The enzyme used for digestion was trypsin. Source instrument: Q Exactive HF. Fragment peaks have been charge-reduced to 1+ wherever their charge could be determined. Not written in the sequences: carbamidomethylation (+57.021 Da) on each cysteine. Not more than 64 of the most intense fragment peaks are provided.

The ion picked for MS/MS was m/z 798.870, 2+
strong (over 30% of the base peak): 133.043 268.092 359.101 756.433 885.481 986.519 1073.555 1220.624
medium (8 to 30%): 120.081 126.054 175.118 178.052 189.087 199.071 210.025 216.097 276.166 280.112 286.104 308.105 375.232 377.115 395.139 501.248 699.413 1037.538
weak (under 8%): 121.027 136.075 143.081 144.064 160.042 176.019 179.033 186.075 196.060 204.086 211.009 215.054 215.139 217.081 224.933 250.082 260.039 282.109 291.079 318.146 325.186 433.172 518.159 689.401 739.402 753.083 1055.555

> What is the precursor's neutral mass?
1595.725 Da = 2 × (m/z − 1.00728).

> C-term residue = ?
Arginine, written R.

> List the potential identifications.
{"DTCFSTEGPNLVTR": 0.99}

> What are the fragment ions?
175.12 [y1]; 276.17 [y2]; 375.23 [y3]; 699.41 [y6]; 756.43 [y7]; 885.48 [y8]; 986.52 [y9]; 1073.56 [y10]; 1220.62 [y11]; 217.08 [b2]; 377.12 [b3]; 739.40 [y7-NH3]; 199.07 [b2-H2O]; 359.10 [b3-H2O]; 189.09 [a2]; 280.11 [internal CF-CO]; 308.11 [internal CF]; 325.19 [internal PNL]; 395.14 [internal CFS]; 120.08 [imm(F)]; 133.04 [imm(C(cam))]

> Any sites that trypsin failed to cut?
Missed sites: 0.